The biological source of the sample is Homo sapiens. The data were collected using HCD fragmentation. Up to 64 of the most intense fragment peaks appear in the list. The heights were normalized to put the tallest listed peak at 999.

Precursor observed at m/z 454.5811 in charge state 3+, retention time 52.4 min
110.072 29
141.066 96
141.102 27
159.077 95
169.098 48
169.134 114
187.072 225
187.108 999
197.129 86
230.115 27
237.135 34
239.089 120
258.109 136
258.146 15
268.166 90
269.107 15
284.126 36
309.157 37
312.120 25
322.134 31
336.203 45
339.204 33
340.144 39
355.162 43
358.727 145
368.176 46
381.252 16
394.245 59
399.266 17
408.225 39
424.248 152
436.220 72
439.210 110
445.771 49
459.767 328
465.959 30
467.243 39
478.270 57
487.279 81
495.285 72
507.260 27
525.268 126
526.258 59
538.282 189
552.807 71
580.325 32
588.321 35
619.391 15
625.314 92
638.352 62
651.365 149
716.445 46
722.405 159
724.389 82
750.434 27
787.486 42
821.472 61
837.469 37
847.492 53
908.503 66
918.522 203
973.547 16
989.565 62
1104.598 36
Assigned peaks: 110.07 -> imm(H); 159.08 -> a2; 169.10 -> y2-18; 169.13 -> internal PV-28; 187.07 -> b2; 187.11 -> y2; 197.13 -> internal PV; 230.12 -> a3; 237.14 -> internal VH; 258.11 -> b3; 258.15 -> y3; 268.17 -> internal APV; 269.11 -> internal HM; 284.13 -> internal DAP; 336.20 -> internal VVH; 339.20 -> internal APVA; 340.14 -> internal HMA; 355.16 -> b4; 368.18 -> internal VHM; 381.25 -> internal PVAL; 436.22 -> b5-18; 439.21 -> internal VHMA; 467.24 -> internal VVHM; 478.27 -> b10-18(2+); 487.28 -> b10(2+); 507.26 -> b6-18; 525.27 -> b6; 588.32 -> b12(2+); 625.31 -> y6; 638.35 -> b7; 724.39 -> y7; 837.47 -> y8; 908.50 -> y9; 973.55 -> b10; 1104.60 -> b11
Shortlist:
1. ADAPVALVVHMAPA, probability 0.99
Modifications: none; Elemental formula: C61H100N16O17S; Monoisotopic mass: 1360.7173 Da; Bonds covered: 10 of 13; Source protein: Zinc phosphodiesterase ELAC protein 2 (ELAC2, Q9BQ52); Residues the ladder does not order: A1-D2, V9-H10, P13-A14